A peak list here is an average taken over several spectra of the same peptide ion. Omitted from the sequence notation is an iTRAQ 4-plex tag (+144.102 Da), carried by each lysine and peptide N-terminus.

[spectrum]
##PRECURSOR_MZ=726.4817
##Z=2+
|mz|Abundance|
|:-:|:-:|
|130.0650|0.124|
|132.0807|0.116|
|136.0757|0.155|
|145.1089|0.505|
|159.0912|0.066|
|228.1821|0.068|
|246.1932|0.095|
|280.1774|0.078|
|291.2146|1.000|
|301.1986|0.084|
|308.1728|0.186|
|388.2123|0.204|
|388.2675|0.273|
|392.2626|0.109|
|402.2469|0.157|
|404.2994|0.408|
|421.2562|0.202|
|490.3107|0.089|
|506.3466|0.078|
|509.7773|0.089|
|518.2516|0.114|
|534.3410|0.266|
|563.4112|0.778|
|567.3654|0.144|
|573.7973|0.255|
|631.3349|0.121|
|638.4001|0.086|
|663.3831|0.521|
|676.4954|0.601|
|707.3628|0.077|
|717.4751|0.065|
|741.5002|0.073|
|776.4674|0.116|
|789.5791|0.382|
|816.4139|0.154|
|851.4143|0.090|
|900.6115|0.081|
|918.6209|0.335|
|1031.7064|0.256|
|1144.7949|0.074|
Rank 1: YILEILKK (99%)
Molecular formula: C62[13C]9H122N13[15N]3O15
Calculated monoisotopic mass: 1450.9489 Da
Matched peaks:
Y immonium	136.0757
cleaved tag	145.1089
a1+	280.1774
y1+	291.2146
b1+	308.1728
b2+	421.2562
a3+	506.3466
b3+	534.3410
y2+	563.4112
b4+	663.3831
y3+	676.4954
precursor-H2O++	717.4751
b5+	776.4674
y4+	789.5791
y5-H2O+	900.6115
y5+	918.6209
y6+	1031.7064
y7+	1144.7949

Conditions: Taxon: Plasmodium falciparum. The fragmentation method was HCD.